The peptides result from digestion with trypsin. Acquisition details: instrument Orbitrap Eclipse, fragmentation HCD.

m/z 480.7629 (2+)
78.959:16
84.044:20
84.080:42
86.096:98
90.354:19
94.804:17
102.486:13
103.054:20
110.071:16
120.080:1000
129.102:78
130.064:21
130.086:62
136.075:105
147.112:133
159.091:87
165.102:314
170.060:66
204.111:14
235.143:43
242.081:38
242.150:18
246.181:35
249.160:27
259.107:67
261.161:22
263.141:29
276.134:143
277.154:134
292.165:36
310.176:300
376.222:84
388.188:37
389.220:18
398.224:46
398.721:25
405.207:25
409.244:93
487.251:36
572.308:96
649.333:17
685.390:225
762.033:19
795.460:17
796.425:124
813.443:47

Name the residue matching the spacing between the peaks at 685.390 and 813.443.
With a residue mass of 128.059, glutamine (Q) matches the gap of 128.053.

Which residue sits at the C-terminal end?
Lysine, K.

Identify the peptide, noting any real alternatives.
FQLYVYK
Estimated confidence: 99%

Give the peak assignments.
84.044: immonium Q-NH3
84.080: immonium K-NH3
86.096: immonium L/I
120.080: immonium F
129.102: y1-H2O+
130.086: y1-NH3+
136.075: immonium Y
147.112: y1+
235.143: int. YV-CO
242.150: int. QL
249.160: int. LY-CO
259.107: b2-NH3+
263.141: int. YV
276.134: b2+
277.154: int. LY
292.165: y2-H2O+
310.176: y2+
376.222: int. LYV
389.220: b3+
409.244: y3+
572.308: y4+
685.390: y5+
796.425: y6-NH3+
813.443: y6+

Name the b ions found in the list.
b2 and b3.

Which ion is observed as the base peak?
Peak at m/z 120.080, assigned immonium F: the immonium ion of phenylalanine.

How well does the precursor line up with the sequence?
-0.4 ppm, based on a calculated m/z of 480.7631.